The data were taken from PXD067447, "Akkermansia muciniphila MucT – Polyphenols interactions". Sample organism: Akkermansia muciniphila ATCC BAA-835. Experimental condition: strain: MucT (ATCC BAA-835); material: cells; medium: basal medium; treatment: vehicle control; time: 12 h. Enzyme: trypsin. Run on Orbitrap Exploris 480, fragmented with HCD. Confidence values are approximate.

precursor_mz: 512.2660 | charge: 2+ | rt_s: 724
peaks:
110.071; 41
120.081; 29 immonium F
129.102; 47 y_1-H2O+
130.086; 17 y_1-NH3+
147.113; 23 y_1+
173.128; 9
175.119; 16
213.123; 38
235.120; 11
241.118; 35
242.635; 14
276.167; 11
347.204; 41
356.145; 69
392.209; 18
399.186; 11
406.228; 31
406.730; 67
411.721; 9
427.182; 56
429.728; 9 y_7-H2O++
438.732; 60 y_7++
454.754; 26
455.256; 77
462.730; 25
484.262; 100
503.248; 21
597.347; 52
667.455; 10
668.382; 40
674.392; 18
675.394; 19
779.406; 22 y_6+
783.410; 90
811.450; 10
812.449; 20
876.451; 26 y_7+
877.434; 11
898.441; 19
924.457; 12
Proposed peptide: FPYREPSK, probability 0.90
Modified residues: none; Elemental formula: C48H70N12O13; Theoretical neutral mass: 1022.5185 Da; Matched intensity: 18%; Backbone bonds with an ion: 3 of 7; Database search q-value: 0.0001; Source protein: Uncharacterized protein (Amuc_2099, B2UPN0); Residues: 280-287; Organism: Akkermansia muciniphila; Measured neutral mass: 1022.517 Da; Order taken from the database: Y3-S7